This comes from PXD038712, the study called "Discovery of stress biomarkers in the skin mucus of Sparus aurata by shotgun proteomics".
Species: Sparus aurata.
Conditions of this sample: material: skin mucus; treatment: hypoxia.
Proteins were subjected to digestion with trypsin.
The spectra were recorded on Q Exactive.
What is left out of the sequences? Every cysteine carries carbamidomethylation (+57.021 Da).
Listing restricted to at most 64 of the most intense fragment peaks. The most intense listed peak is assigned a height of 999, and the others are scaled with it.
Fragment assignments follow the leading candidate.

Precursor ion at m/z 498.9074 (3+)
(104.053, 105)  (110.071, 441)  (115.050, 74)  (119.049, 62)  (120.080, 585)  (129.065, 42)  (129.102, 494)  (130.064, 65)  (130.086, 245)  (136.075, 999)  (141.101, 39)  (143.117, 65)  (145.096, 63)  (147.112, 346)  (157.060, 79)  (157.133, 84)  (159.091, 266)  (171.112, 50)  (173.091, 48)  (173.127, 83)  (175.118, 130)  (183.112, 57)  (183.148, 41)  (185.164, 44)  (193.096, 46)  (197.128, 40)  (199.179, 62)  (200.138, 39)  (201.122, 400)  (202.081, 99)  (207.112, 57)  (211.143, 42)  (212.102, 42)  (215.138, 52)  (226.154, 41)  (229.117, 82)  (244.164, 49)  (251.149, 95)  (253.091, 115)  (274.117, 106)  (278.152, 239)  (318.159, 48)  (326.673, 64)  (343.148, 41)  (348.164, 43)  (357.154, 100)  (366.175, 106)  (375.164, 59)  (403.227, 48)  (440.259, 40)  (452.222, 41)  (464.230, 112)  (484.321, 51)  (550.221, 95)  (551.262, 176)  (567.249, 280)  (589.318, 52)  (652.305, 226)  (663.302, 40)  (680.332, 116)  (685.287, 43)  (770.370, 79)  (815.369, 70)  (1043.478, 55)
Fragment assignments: 147.112 -> y1 +K, 278.152 -> y2 +M, 464.230 -> y3 +W, 551.262 -> y4 +S, 652.305 -> y5 +T, 815.369 -> y6 +Y, 1043.478 -> y8 +DI, 202.081 -> b2 +SN, 452.222 -> b4 +LH, 567.249 -> b5 +D, 680.332 -> b6 +I, 129.102 -> y1-H2O, 130.086 -> y1-NH3, 550.221 -> b5-NH3, 663.302 -> b6-NH3, 201.122 -> internal DI-CO, 229.117 -> internal DI, 251.149 -> internal LH, 253.091 -> internal HD, 274.117 -> internal SW, 357.154 -> internal TSW-H2O, 366.175 -> internal LHD, 375.164 -> internal TSW, 104.053 -> imm. M, 110.071 -> imm. H, 136.075 -> imm. Y, 159.091 -> imm. W
Best candidate: SNLHDIYTSWMK (very strong)
Monoisotopic mass: 1493.6973 Da; Intensity explained: 68%; Bond coverage: 9 of 11; Species: Sparus aurata; Observed mass: 1493.700 Da; Stretches of unproven order: S1-N2, L3-H4